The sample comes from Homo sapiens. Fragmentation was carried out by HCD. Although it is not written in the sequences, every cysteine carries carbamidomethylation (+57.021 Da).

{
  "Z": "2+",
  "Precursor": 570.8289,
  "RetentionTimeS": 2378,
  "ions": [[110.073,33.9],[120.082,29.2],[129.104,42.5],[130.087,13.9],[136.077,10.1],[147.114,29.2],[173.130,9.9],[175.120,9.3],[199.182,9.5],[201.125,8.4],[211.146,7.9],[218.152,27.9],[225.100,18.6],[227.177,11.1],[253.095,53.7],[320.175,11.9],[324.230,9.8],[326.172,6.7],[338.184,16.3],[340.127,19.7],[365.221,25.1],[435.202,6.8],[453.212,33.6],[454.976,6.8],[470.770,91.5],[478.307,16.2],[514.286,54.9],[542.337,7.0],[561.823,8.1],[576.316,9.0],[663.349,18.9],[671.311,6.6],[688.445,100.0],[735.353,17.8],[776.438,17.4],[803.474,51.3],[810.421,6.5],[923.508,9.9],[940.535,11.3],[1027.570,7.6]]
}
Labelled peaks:
y1 +K: 147.11
y2 +A: 218.15
y3 +F: 365.22
y4 +L: 478.31
y6 +PI: 688.45
y7 +D: 803.47
y8 +H: 940.54
y8^2: 470.77
y9 +S: 1027.57
y9^2: 514.29
b2 +LS: 201.13
b3 +H: 338.18
b4 +D: 453.21
b6 +PI: 663.35
b7 +L: 776.44
b8 +F: 923.51
y1-H2O: 129.10
y1-NH3: 130.09
b3-H2O: 320.18
b4-H2O: 435.20
a2: 173.13
precursor-H2O^2: 561.82
internal-IL-CO: 199.18
internal-PI: 211.15
internal-SH: 225.10
internal-IL: 227.18
internal-HD: 253.10
internal-PIL: 324.23
internal-DPI: 326.17
internal-SHD: 340.13
internal-PILFA: 542.34
imm(H): 110.07
imm(F): 120.08
Best candidate: LSHDPILFAK
Conf.: 99%
Chemical formula: C54H85N13O14
Monoisotopic mass: 1139.6339 Da
Matched intensity: 93%
Backbone bonds with an ion: 8 of 9
Source protein: THO complex subunit 2 (THOC2, Q8NI27)
Protein positions: 442-451
Precursor neutral mass: 1139.643 Da